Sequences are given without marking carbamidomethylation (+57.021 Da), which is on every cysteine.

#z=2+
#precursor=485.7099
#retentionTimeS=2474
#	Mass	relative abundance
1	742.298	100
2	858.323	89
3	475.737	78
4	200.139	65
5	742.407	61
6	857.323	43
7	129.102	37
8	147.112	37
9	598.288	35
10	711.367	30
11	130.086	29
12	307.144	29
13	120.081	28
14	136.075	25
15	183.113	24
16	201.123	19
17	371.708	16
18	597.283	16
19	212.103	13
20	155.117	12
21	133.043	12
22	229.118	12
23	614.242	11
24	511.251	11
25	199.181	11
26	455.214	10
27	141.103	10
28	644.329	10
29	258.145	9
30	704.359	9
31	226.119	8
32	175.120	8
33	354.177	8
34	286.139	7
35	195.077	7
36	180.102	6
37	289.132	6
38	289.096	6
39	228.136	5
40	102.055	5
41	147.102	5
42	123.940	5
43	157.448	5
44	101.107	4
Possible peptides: {"IDGACFCK": "almost certain, 99%"}
Chemical formula: C40H63N11O13S2
Bond coverage: 6 of 7
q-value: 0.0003
Residues the ladder does not order: C5-F6
Annotated peaks:
101.107	immonium K
120.081	immonium F
129.102	y1-H2O
130.086	y1-NH3
133.043	immonium C(cam)
147.112	y1
201.123	a2
229.118	b2
258.145	a3
286.139	b3
289.096	internal-GAC
289.132	y2-H2O
307.144	y2
614.242	y4
742.298	y6
857.323	y7

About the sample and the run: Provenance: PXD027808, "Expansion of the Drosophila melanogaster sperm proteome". The specimen is from Drosophila melanogaster. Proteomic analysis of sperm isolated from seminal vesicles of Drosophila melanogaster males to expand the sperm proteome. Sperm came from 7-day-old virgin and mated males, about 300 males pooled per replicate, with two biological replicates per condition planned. Experimental condition: strain: w1118; material: sperm from seminal vesicles; time: 7 days old; medium: cornmeal medium. The digest was prepared with trypsin. Instrument | Q Exactive.